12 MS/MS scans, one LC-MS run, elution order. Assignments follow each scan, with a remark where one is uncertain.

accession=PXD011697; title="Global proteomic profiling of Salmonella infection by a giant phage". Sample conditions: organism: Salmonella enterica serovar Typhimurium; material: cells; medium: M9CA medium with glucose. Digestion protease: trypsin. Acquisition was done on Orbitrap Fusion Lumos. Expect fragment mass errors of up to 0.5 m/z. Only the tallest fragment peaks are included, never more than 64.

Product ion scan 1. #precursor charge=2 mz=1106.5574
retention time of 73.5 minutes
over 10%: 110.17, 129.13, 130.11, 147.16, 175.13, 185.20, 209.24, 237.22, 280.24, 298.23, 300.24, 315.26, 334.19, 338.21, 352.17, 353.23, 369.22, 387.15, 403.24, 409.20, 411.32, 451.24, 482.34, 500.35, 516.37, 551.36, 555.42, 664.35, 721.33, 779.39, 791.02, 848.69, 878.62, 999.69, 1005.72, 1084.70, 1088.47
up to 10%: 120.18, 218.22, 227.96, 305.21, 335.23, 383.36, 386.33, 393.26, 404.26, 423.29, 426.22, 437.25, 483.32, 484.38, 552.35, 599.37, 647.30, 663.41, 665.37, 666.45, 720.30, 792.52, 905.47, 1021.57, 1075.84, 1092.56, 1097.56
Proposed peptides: {"TTPSIIAYTQDGETLVGQPAK with a sodium ion in place of a proton (+21.982 Da) (unlocalised)": "weak, 40%", "LGEHNIDVLEGNEQFINAAK picked at isotope +1": "very weak, 25%", "none of these": "very weak, 35%"}
The evidence is split between these peptides.
Marked peaks (first sequence):
y1-H2O 129.13
y1-NH3 130.11
y1 147.16
a2 175.13
b2-H2O 185.20
y2 218.22
y3-NH3 298.23
b3 300.24
y3 315.26
b4-H2O 369.22
b4 387.15
y4-NH3 426.22
b5-H2O or y5-H2O 482.34
y5 or b5 500.35
y6 599.37
y10 999.69
y19++ 1005.72
precursor-H2O++ 1097.56

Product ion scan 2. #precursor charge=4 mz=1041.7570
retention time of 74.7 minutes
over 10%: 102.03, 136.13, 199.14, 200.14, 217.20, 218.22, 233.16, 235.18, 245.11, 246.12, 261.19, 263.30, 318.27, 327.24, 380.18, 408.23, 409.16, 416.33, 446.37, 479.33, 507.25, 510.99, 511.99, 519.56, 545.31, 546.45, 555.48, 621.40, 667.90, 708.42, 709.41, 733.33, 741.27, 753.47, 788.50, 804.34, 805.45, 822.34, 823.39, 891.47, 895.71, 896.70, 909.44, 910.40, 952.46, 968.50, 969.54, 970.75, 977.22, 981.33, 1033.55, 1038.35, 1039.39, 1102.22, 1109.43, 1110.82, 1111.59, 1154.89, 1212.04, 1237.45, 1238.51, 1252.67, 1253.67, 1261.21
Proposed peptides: {"YPTAGSSSASEAQPFYVNSPYGITLAHN(+0.98)GNLTNAHELRK": "moderate, 65%", "YPTAGSSSASEAQPFYVNSPYGITLAHNGNLTN(+0.98)AHELRK": "very weak, 15%", "YPTAGSSSASEAQPFYVNSPYGITLAHNGN(+0.98)LTNAHELRK": "very weak, 10%", "none of these": "very weak, 10%"}
Too few site-determining ions to place the modification firmly.
Marked peaks (first sequence):
Imm-Y 136.13
b4++ 217.20
a2 233.16
b2 261.19
y3 416.33
y4 545.31
b12++ 555.48
b8-H2O 733.33
y6 753.47
y14++ 788.50
b9-H2O 804.34
b9 822.34
b10-H2O 891.47
b10 909.44
y8 968.50
b11 1038.35
b12 1109.43
y20++ 1110.82
b13 1237.45
b13 M+1 1238.51
y11 1252.67

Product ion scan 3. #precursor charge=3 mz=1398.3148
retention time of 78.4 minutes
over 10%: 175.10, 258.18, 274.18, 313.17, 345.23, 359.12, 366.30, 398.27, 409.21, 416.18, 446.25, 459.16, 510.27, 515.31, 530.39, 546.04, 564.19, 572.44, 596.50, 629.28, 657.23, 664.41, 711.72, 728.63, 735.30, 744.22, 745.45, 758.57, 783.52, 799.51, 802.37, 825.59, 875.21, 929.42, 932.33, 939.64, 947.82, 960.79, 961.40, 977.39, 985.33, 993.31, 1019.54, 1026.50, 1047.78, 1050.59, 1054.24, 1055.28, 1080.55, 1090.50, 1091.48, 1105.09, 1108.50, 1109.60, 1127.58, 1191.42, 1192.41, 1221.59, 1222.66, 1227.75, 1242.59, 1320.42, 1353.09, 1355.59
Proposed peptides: {"VASGEAGGITQHIGAYHVETEN(+0.98)GMITFLDTPGHAAFTSM(+15.99)R picked at isotope +2": "moderate, 80%", "VASGEAGGITQ(+0.98)HIGAYHVETENGMITFLDTPGHAAFTSM(+15.99)R picked at isotope +2": "very weak, 5%", "none of these": "very weak, 15%"}
Marked peaks (first sequence):
y1 175.10
b3 258.18
y3 409.21
y4 510.27
b6 515.31
b8 629.28
y5 657.23
y7 799.51
b17++ 825.59
b18++ 875.21
b19++ 939.64
y9 993.31
y10 1090.50
y10 M+1 1091.48
b12 1108.50
b12 M+1 1109.60
y11 1191.42
b13 1221.59
b13 M+1 1222.66

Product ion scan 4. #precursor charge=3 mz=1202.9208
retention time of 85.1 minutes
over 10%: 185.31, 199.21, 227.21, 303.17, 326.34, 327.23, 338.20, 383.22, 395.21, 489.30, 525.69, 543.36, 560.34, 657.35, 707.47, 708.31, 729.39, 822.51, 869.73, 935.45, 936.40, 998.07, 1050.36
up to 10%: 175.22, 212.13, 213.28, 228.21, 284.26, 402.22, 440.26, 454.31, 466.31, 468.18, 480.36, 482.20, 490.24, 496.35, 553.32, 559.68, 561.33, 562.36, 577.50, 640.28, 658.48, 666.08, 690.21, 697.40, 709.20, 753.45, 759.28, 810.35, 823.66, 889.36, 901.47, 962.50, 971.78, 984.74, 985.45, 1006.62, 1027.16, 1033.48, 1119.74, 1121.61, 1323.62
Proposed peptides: {"(+57.02)-LIVLGGPAMNIGLGGGAASSM(+15.99)ASGQSDADLDFASVQR": "very weak, 20%", "(+57.02)-LIVLGGPAM(+15.99)NIGLGGGAASSMASGQSDADLDFASVQR": "very weak, 10%", "none of these": "moderate, 70%"}
Too few site-determining ions to place the modification firmly.
Marked peaks (first sequence):
y1 175.22
b2 284.26
y2 303.17
b3 383.22
y3 402.22
y4 489.30
y4 M+1 490.24
b4 496.35
y5-NH3 543.36
b5 553.32
y5 560.34
y5 M+1 561.33
y6 or b7 707.47
b18++ 810.35
y7 822.51
y7 M+1 823.66
y8 935.45
y8 M+1 936.40
y19-H2O++ 985.45
y9-NH3 1033.48
y9 or b23++ 1050.36
b11-NH3 1119.74
y10 1121.61
y12 1323.62

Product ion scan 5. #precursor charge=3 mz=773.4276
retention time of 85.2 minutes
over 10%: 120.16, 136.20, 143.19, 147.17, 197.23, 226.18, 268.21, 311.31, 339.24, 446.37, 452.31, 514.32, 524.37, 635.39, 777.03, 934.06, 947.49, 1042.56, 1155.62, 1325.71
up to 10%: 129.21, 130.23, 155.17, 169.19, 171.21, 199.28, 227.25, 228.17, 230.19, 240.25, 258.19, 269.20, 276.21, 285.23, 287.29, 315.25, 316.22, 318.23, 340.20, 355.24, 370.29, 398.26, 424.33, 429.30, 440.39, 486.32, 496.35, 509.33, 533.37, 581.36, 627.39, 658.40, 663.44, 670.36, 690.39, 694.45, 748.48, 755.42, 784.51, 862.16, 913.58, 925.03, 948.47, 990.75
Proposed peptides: {"(+26.02)-IGAAIGSGIGGLGLIEENHSSLVK": "strong, 90%"}
Residues whose order the peaks leave open: I1-G2, G8-I9, G10-L12, G13-L14, S21-V23
Marked peaks:
y1-H2O 129.21
y1 147.17
a2 169.19
b2 197.23
y2-H2O 228.17
a3 240.25
b3 268.21
a4 311.31
b4 339.24
a5 424.33
y4-NH3 429.30
y4 446.37
b5 452.31
b6 509.33
y5 533.37
b8-H2O 635.39
y12++ 663.44
y6 670.36
b16-H2O++ 694.45
y15++ 777.03
y7 784.51
y17++ 862.16
y8 913.58
y19-H2O++ 925.03
y19++ 934.06
y20++ 990.75
y9 1042.56
y10 1155.62
y12 1325.71

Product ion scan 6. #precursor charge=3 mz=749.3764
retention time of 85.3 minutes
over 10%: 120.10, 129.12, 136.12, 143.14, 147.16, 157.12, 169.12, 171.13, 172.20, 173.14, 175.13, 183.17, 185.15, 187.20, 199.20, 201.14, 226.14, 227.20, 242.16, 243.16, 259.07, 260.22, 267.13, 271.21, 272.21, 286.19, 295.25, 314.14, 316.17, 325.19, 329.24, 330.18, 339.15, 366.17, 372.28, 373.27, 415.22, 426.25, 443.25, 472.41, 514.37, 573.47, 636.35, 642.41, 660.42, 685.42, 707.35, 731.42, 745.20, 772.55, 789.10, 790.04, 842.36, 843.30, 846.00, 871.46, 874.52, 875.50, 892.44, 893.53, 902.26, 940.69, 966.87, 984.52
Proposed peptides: {"LAEEIIYGVEHVSTGASN(+0.98)DIK": "weak, 40%", "none of these": "weak, 60%"}
Marked peaks:
Imm-Y 136.12
y1 147.16
a2 157.12
b2 185.15
y2 260.22
a3 286.19
b3 314.14
b4-NH3 426.25
b4 443.25
y16++ 846.00
y18++ 966.87

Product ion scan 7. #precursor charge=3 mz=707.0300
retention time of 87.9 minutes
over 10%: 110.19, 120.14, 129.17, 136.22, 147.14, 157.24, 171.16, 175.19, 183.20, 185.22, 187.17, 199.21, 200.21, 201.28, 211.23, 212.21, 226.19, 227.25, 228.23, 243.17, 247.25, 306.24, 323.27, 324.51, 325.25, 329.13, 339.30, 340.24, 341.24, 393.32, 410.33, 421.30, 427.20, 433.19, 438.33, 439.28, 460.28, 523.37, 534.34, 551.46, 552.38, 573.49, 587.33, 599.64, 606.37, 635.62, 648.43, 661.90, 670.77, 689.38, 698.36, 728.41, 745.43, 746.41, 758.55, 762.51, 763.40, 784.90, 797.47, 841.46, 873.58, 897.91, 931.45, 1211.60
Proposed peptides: {"PNLLLLDEPTNHLDLDMR": "very strong, 99%"}
Residues whose order the peaks leave open: P1-N2, D7-E8, P9-H12, L13-D14
Marked peaks:
Imm-H 110.19
y1-H2O 157.24
y1 175.19
y3++ 211.23
b2 212.21
y2 306.24
b3 325.25
y3 or b4-NH3 421.30
b4 438.33
b4 M+1 439.28
y4 534.34
b5 551.46
b5 M+1 552.38
y10++ 606.37
y12++ 728.41
y6 762.51
y13++ 784.90
y14++ 841.46
y15++ 897.91
y10 1211.60

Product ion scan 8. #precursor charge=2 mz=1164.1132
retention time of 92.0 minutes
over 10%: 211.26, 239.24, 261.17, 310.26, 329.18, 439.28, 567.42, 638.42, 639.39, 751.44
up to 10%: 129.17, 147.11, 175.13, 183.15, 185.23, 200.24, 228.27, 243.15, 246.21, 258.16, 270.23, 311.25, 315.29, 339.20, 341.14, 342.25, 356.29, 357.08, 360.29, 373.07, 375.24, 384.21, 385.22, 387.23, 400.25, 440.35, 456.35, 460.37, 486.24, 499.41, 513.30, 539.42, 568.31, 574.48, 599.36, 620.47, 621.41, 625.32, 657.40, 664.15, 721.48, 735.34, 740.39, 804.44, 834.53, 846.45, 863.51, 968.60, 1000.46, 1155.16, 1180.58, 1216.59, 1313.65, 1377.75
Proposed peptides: {"(+26.02)-VLAEQALAQPTTDELM(+15.99)TLVNK": "strong, 90%"}
Residues whose order the peaks leave open: V1-L2, A8-Q9, P10-E14, T17-L18
Marked peaks:
y1-H2O 129.17
y1 147.11
a2 211.26
b2 239.24
y2-H2O 243.15
y2 261.17
b3 310.26
y3 360.29
b4 439.28
b4 M+1 440.35
y4-NH3 456.35
a5 539.42
b5 567.42
b5 M+1 568.31
y5 574.48
b6-H2O 620.47
b6 638.42
b6 M+1 639.39
y6 721.48
b7 751.44
b8-H2O 804.44
y7 834.53
precursor-H2O++ 1155.16
y12 1377.75

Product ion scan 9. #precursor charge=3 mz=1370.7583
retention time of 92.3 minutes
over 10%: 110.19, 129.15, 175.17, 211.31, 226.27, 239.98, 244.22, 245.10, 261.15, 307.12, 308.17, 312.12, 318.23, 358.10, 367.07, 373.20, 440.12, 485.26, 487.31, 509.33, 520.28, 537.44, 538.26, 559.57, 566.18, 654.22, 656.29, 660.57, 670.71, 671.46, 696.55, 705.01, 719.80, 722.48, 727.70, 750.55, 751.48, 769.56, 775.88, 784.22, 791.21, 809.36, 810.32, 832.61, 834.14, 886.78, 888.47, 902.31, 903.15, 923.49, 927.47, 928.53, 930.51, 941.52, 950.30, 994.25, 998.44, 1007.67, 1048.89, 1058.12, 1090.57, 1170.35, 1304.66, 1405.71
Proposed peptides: {"RLNTPPAPYGSGELIVHPITPQPIGVVTIYPGISAEVVR picked at isotope +2": "strong, 90%"}
Residues whose order the peaks leave open: R1-T4, P5-A7, P8-E13, V16-H17, P18-I19, T20-Q22, P23-V27, T28-I29, P31-I33, S34-E36
Marked peaks:
Imm-H 110.19
a1 129.15
y1 175.17
y3 373.20
b4 485.26
y6 660.57
b13++ 670.71
a7 722.48
b14++ 727.70
b7 750.55
b7 M+1 751.48
b15++ 784.22
b17++ 902.31
y26+++ 923.49
y9 927.47
y9 M+1 928.53
y20++ 1048.89
y10 1090.57
b22++ 1170.35
y12 1304.66

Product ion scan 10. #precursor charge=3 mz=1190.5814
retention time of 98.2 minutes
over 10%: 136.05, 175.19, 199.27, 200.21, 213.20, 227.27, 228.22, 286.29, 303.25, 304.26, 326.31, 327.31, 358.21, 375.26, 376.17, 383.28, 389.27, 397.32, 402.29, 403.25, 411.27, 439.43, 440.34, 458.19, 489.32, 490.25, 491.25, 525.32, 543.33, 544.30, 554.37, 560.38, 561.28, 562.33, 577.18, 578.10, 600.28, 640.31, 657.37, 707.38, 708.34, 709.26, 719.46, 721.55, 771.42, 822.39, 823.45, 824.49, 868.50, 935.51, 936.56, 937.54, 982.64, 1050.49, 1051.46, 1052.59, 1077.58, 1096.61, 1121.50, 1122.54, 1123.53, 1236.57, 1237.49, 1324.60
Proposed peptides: {"MIVLGGPAMNIGLGGGAASSM(+15.99)ASGQSDADLDFASVQR picked at isotope +2": "weak, 55%", "MIVLGGPAM(+15.99)NIGLGGGAASSMASGQSDADLDFASVQR picked at isotope +2": "very weak, 25%", "none of these": "very weak, 20%"}
Too few site-determining ions to place the modification firmly.
Marked peaks (first sequence):
y1 175.19
y2 303.25
y3 402.29
y4 489.32
y5-NH3 or a6 543.33
y5 560.38
y5 M+1 561.28
y6 707.38
y7 822.39
y8 935.51
y9 1050.49
y10 1121.50
y23++ 1122.54

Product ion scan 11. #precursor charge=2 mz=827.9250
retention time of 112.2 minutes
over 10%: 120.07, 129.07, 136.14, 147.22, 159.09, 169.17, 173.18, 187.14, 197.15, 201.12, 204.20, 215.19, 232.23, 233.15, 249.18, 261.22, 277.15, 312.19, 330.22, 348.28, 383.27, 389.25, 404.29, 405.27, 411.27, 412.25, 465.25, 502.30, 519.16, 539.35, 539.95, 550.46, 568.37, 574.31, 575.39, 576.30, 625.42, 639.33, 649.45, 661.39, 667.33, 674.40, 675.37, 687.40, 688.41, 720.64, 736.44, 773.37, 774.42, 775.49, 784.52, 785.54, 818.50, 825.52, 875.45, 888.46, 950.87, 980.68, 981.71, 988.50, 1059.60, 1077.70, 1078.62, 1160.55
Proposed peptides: {"IFSFTALTVVGDGN(+0.98)GR": "strong, 90%"}
Residues whose order the peaks leave open: I1-F2, G13-N14, G15-R16
Marked peaks:
Imm-F 120.07
y2-NH3 215.19
y2 232.23
a2 233.15
b2 261.22
b3-H2O or y3-NH3 330.22
b3 348.28
y4 404.29
y4 M+1 405.27
y5-NH3 502.30
y5 519.16
a5 568.37
y6 576.30
a6 639.33
b6-H2O 649.45
b6 667.33
y7 675.37
y8 774.42
y8 M+1 775.49
y9 875.45
b9 980.68
b9 M+1 981.71
y10 988.50
y11 1059.60
y12 1160.55

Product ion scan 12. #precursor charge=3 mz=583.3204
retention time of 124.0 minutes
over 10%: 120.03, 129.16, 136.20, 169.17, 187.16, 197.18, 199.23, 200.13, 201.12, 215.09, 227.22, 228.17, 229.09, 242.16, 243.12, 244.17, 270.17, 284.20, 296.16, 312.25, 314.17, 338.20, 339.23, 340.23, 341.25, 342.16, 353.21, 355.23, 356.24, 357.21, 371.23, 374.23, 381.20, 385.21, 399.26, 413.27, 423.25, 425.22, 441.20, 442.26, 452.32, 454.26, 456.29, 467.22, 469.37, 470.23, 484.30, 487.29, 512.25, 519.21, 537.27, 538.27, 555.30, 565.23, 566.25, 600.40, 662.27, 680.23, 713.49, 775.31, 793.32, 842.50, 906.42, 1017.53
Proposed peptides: {"EGVQEDILEILLNLK plus a sodium ion in place of a proton (+21.982 Da), site not determined": "strong, 90%"}
Marked peaks:
y1-H2O 129.16
b2 187.16
y2-H2O 242.16
y3-H2O 356.24
y6++ or y3-NH3 357.21
y3 374.23
y4 487.29
b5 565.23
y5 600.40
b6-H2O 662.27
b6 680.23
y6 713.49
b7 793.32
y7 842.50
b8 906.42